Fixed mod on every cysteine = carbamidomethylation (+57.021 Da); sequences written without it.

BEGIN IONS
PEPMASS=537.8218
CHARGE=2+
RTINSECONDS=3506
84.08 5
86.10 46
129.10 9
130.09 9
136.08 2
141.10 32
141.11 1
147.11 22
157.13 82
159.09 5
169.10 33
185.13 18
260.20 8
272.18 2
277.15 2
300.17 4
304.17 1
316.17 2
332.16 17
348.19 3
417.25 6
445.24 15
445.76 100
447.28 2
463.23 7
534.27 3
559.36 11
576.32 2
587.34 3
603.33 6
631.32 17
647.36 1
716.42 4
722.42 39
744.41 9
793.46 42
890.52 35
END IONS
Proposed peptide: AIPAYLWLK, probability 0.99
Mods: none | Matched intensity: 96% | Order not shown by the fragments: A1-I2, L6-W7
Marked peaks:
445.76: y7++
157.13: a2+
86.10: immonium L/I
793.46: y6+
722.42: y5+
890.52: y7+
169.10: internal PA
141.10: internal PA-CO
147.11: y1+
185.13: b2+
332.16: internal PAY
631.32: internal PAYLW
445.24: internal IPAY
559.36: y4+
130.09: y1-NH3+
744.41: internal PAYLWL
129.10: y1-H2O+
260.20: y2+
463.23: internal YLW
159.09: immonium W
84.08: immonium K-NH3
300.17: internal LW
348.19: internal AYL
534.27: internal AYLW
576.32: internal YLWL
272.18: internal LW-CO
136.08: immonium Y
277.15: internal YL

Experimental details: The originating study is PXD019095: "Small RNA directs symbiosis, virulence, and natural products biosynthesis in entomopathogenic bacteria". The sample originates from Photorhabdus laumondii. Protein cleavage by trypsin. The mass spectrometer was Q Exactive.